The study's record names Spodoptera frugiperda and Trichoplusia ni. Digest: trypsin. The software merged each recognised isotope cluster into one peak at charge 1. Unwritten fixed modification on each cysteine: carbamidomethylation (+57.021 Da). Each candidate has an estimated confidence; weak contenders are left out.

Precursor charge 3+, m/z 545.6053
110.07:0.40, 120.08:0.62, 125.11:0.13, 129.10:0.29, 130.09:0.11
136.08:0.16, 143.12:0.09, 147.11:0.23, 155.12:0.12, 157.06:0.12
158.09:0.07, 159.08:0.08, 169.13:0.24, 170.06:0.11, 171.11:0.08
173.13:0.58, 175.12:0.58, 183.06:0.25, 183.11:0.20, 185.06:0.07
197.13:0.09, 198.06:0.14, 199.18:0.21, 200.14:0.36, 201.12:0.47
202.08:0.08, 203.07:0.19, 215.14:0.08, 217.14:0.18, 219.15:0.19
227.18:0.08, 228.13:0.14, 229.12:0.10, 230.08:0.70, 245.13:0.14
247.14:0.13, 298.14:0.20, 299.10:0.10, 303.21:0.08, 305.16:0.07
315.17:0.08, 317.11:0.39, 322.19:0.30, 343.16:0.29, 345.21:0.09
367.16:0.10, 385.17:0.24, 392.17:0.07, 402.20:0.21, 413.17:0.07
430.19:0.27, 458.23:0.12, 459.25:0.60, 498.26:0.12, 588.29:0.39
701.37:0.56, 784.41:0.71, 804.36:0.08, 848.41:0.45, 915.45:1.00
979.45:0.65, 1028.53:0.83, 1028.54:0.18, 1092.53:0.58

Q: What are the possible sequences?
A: LSDNILMM[Oxidation]LEHFR
Certainty: 98%
Next best: nothing close

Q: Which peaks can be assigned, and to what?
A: 175.12 is y1 | 322.19 is y2 | 459.25 is y3 | 588.29 is y4 | 701.37 is y5 | 848.41 is y6 | 979.45 is y7 | 1092.53 is y8 | 201.12 is b2 | 430.19 is b4 | 158.09 is y1-NH3 | 305.16 is y2-NH3 | 784.41 is y6-CH4SO | 915.45 is y7-CH4SO | 1028.53 is y8-CH4SO | 183.11 is b2-H2O | 298.14 is b3-H2O | 413.17 is b4-NH3 | 173.13 is a2 | 402.20 is a4 | 185.06 is int. SD-H2O | 199.18 is int. IL-CO | 200.14 is int. NI-CO | 202.08 is int. DN-CO | 203.07 is int. SD | 217.14 is int. LM-CO | 227.18 is int. IL | 228.13 is int. NI | 230.08 is int. DN | 245.13 is int. LM | 299.10 is int. SDN-H2O | 317.11 is int. SDN | 343.16 is int. DNI | 392.17 is int. LMM[Oxidation] | 110.07 is immonium H | 120.08 is immonium F

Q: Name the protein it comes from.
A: SFRICE_032319 (SFRICE_032319, A0A2H1WHE6, Spodoptera frugiperda), residues 491 to 503; the same sequence is also encoded elsewhere (other genes: 1).